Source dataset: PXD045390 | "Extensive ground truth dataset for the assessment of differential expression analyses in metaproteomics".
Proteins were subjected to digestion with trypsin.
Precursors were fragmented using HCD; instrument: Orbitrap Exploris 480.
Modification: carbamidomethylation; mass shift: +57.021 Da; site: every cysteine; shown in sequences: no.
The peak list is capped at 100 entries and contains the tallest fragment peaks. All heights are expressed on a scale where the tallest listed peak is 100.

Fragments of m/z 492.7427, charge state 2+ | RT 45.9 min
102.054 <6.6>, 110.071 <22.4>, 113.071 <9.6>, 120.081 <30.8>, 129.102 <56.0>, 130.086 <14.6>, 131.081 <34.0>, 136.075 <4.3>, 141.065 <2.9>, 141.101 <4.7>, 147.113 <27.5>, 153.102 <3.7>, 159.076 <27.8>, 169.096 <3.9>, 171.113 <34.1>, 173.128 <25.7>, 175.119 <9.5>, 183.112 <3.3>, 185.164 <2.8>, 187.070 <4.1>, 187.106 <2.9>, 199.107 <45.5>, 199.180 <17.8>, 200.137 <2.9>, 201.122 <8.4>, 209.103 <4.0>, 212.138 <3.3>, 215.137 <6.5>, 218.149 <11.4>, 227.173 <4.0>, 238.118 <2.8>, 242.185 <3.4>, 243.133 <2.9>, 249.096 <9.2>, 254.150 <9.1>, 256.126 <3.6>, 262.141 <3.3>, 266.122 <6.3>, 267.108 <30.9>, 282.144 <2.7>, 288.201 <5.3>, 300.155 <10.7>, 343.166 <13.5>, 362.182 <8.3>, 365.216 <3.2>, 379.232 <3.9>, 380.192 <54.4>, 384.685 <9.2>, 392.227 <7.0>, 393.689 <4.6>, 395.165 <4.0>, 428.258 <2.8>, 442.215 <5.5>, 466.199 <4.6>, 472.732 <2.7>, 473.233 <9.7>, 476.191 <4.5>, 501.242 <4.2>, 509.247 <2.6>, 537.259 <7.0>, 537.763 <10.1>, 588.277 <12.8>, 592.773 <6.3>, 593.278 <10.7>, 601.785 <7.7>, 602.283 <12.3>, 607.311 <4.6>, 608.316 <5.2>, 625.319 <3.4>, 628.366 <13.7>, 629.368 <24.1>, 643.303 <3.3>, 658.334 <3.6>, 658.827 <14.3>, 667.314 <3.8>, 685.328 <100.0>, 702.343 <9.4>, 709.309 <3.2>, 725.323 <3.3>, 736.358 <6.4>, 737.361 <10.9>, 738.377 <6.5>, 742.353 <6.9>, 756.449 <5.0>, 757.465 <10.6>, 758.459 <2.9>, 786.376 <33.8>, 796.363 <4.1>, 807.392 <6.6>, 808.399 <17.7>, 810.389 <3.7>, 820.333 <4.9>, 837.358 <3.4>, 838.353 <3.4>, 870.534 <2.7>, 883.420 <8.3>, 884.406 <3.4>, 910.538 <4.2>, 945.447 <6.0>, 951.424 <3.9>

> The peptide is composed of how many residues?
A total of 8 residues.

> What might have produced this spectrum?
1. TPTPSYYR	0.99

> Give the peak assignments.
ion	m/z
y1	175.119
y3	501.242
y4	588.277
y5	685.328
y5++	343.166
y6	786.376
y6++	393.689
y7	883.420
y7++	442.215
b2	199.107
b3	300.155
y5-H2O	667.314
y6-H2O++	384.685
b3-H2O	282.144
a2	171.113
immonium Y	136.075

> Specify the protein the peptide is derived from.
Transmembrane protein (RL3530, Q1MDF9, Rhizobium johnstonii), residues 215 to 222; the same sequence is also encoded elsewhere (other genes: 17).